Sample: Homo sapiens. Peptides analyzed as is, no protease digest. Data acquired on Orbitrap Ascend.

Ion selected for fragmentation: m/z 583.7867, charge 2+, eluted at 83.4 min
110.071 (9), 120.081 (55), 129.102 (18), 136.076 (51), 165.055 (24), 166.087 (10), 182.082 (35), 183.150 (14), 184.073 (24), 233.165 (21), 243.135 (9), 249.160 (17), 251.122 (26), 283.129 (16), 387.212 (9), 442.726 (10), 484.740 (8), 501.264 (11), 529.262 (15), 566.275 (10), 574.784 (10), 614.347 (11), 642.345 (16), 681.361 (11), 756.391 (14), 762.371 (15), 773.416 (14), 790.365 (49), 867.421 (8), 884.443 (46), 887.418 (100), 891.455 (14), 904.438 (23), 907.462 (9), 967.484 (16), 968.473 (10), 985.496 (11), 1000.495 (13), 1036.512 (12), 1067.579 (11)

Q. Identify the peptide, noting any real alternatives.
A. MFLHINQTY
Est. probability: 99%

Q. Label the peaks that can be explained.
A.
  182.082 y(1)
  283.129 y(2)
  529.262 b(4)
  642.345 b(5)
  756.391 b(6)
  884.443 b(7)
  442.726 b(7)^2+
  985.496 b(8)
  867.421 b(7)-17
  967.484 b(8)-18
  968.473 b(8)-17
  484.740 b(8)-17^2+
  251.122 a(2)
  501.264 a(4)
  614.347 a(5)
  574.784 precursor-18^2+
  110.071 imm(H)
  120.081 imm(F)
  136.076 imm(Y)

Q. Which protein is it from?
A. TBC1 domain family member 8B (TBC1D8B, Q0IIM8), residues 233 to 241.

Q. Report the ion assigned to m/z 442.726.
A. The peak at m/z 442.726 is the ion b(7)^2+, which here means the first 7 residues (MFLHINQ), charge 2+.